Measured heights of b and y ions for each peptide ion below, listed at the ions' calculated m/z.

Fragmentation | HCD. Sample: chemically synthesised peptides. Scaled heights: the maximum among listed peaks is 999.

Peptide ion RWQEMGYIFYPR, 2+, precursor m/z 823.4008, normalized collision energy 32
175.119	454	y1
272.172	763	y2
600.289	400	b4
695.388	236	y5
788.351	327	b6
915.472	418	y7
951.414	708	b7
1046.513	599	y8
1064.498	781	b8
1175.555	327	y9
1211.567	799	b9
1303.614	345	y10
1374.630	490	b10
1489.693	999	y11

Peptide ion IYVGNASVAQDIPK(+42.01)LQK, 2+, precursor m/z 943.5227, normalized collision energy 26
147.113	40	y1
275.171	70	y2
277.155	330	b2
376.223	50	b3
388.255	90	y3
433.245	20	b4
547.287	40	b5
558.361	30	y4
618.325	120	b6
655.414	999	y5
705.357	50	b7
755.915	30	y14 2+
768.498	170	y6
804.425	50	b8
805.449	100	y15 2+
875.462	30	b9
883.525	190	y7
886.981	20	y16 2+
1003.521	20	b10
1011.583	200	y8
1082.620	629	y9
1118.548	60	b11
1181.689	180	y10
1231.632	60	b12
1268.721	330	y11
1339.758	100	y12
1453.801	40	y13
1510.822	120	y14
1609.891	30	y15

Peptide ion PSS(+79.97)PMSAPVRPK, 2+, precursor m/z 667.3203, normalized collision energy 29
147.113	100	y1
185.092	90	b2
244.166	140	y2
352.090	699	b3
400.267	90	y3
491.779	240	y9 2+
545.741	80	b10 2+
575.278	170	y10 2+
580.184	120	b5
594.268	30	b11 2+
596.388	759	y5
754.457	749	y7
885.497	130	y8
982.550	999	y9
1090.475	100	b10
1149.549	50	y10
1236.581	40	y11

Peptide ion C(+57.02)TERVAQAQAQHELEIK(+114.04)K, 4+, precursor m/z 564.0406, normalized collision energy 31
147.113	450	y1
274.118	140	b4 2+
323.652	130	b5 2+
359.171	230	b6 2+
389.251	220	y2
423.200	390	b7 2+
458.719	170	b8 2+
460.886	140	b12 3+
502.335	190	y3
503.900	280	b13 3+
505.785	280	y7 2+
522.748	90	b9 2+
547.229	240	b4
605.333	539	y9 2+
621.678	180	y15 3+
631.377	280	y4
646.298	250	b5
664.692	919	y16 3+
669.362	360	y10 2+
698.375	899	y17 3+
704.881	999	y11 2+
717.335	420	b6
744.461	400	y5
768.910	300	y12 2+
804.429	190	y13 2+
845.393	180	b7
873.504	230	y6
916.431	180	b8
1010.563	220	y7

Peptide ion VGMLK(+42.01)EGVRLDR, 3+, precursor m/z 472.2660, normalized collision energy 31
157.097	40	b2
175.119	170	y1
288.138	20	b3
358.214	50	y6 2+
422.735	40	y7 2+
507.788	200	y8 2+
564.330	370	y9 2+
629.850	270	y10 2+
658.361	999	y11 2+

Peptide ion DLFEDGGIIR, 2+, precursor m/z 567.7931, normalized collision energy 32
175.119	140	y1
229.118	376	b2
288.203	64	y2
376.187	54	b3
401.287	21	y3
453.738	43	y8 2+
458.309	54	y4
505.229	11	b4
515.330	559	y5
630.357	902	y6
759.400	999	y7
906.468	892	y8

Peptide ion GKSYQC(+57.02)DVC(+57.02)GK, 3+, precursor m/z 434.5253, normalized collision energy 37
137.081	20	b3 2+
147.113	150	y1
186.124	400	b2
204.134	430	y2
273.156	140	b3
282.642	30	b5 2+
364.165	999	y3
436.219	150	b4
463.233	390	y4
564.278	90	b5
578.260	340	y5
738.291	130	y6
839.335	30	b7

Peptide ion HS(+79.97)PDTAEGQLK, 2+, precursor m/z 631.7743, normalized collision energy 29
147.113	200	y1
260.197	140	y2
305.065	779	b2
445.277	120	y4
517.144	100	b4
645.357	70	y6
746.404	190	y7
818.272	100	b7
861.431	50	y8
958.484	999	y9
1003.352	130	b9
1116.436	110	b10
1125.482	110	y10

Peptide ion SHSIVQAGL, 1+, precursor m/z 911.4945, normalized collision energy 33
225.098	889	b2
312.130	999	b3
388.219	40	y4
425.214	579	b4
524.283	529	b5
652.341	260	b6
723.378	190	b7

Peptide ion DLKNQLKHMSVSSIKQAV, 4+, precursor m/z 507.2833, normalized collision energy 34
118.086	999	y1
189.123	270	y2
229.118	629	b2
279.684	30	y5 2+
300.161	150	b5 2+
317.182	170	y3
323.200	30	y6 2+
326.522	30	b8 3+
357.213	70	b3
366.716	70	y7 2+
370.203	30	b9 3+
399.213	480	b10 3+
416.250	100	y8 2+
445.277	679	y4
461.247	120	b12 3+
471.256	130	b4
489.280	500	b8 2+
519.292	50	y14 3+
525.287	30	y10 2+
554.800	310	b9 2+
558.361	210	y5
598.316	789	b10 2+
599.315	340	b5
600.005	30	y16 3+
613.337	90	b16 3+
637.016	90	b17 3+
645.393	250	y6
647.850	280	b11 2+
691.366	90	b12 2+
712.399	150	b6
714.406	100	y13 2+
732.425	320	y7
734.882	150	b13 2+
778.435	40	y14 2+
791.424	120	b14 2+
831.493	30	y8

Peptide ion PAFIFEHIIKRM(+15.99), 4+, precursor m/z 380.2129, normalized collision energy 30
166.053	30	y1
169.097	849	b2
271.830	90	y6 3+
282.170	60	y4 2+
316.166	999	b3
322.154	150	y2
338.712	80	y5 2+
363.867	30	y8 3+
401.562	50	y9 3+
407.242	839	y6 2+
421.713	40	b7 2+
429.250	280	b4
450.249	270	y3
471.763	410	y7 2+
545.297	889	y8 2+
563.333	639	y4
576.318	60	b5
601.839	450	y9 2+
675.374	90	y10 2+
676.417	450	y5
813.476	120	y6
942.519	70	y7

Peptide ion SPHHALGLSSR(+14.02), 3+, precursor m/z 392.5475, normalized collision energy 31
185.092	110	b2
189.135	330	y1
230.109	110	b4 2+
265.627	100	b5 2+
276.167	130	y2
322.151	30	b3
350.680	70	b7 2+
363.199	889	y3
427.746	110	y8 2+
459.210	160	b4
476.283	200	y4
496.275	90	y9 2+
530.247	180	b5
533.304	999	y5
646.388	200	y6
700.353	100	b7
717.425	220	y7
854.484	40	y8

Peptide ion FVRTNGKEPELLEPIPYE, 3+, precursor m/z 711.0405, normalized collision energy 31
148.060	140	y1
311.124	290	y2
403.245	30	b3
408.177	999	y3
515.277	10	b9 2+
579.799	30	b10 2+
618.336	30	b5
636.341	100	b11 2+
675.357	20	b6
692.883	140	b12 2+
757.393	310	y13 2+
803.452	20	b7
805.930	340	b14 2+
862.473	330	b15 2+
932.495	60	b8
1158.590	20	b10
1271.674	30	b11
1384.758	20	b12
1513.778	30	y13